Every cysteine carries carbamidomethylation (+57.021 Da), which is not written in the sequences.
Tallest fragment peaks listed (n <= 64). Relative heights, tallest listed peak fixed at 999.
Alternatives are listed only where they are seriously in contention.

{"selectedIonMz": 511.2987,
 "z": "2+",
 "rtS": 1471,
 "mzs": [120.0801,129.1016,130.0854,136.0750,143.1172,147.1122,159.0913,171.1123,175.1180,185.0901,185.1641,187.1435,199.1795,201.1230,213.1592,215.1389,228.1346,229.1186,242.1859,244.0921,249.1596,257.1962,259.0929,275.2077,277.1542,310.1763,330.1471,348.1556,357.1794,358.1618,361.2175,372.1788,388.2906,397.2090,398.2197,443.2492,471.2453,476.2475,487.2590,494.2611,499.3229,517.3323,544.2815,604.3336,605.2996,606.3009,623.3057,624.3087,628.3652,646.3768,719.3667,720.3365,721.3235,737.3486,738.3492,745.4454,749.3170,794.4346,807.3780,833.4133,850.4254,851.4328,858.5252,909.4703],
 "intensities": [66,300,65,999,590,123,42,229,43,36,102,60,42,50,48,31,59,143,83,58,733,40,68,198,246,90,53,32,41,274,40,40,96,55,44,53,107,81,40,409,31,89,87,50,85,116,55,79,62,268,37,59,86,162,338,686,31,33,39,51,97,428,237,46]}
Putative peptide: YLVEEIKK
Probability correct: 99%
Lower-ranked matches: none close
Elemental formula: C48H80N10O14
Theoretical neutral mass: 1020.5855 Da
Mass error: -2.6 ppm
Protein match: Cysteine sulfinic acid decarboxylase (Csad, Q9DBE0)
Neutral mass: 1020.583 Da
Fragment annotation: y1-H2O = 129.1016; y1-NH3 = 130.0854; imm. Y = 136.0750; y1 = 147.1122; LV-CO internal = 185.1641; VE-CO internal = 201.1230; LV internal = 213.1592; VE internal = 229.1186; IK internal = 242.1859; a2 = 249.1596; y2-H2O = 257.1962; EE internal = 259.0929; y2 = 275.2077; b2 = 277.1542; VEE internal = 358.1618; EEI internal = 372.1788; y3 = 388.2906; LVEE internal = 471.2453; b4-H2O = 487.2590; y4-H2O = 499.3229; y4 = 517.3323; y5-H2O = 628.3652; y5 = 646.3768; y6 = 745.4454; y7 = 858.5252
Probably mixed in: AVINEPSYK [z=2] - b2 = 171.1123; y2 = 310.1763; y3 = 397.2090; y4 = 494.2611; y5 = 623.3057; y6 = 737.3486; y7 = 850.4254

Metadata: Source species: Mus musculus. Enzyme: trypsin. Instrument used: Orbitrap Fusion Lumos. Fragmentation used: HCD.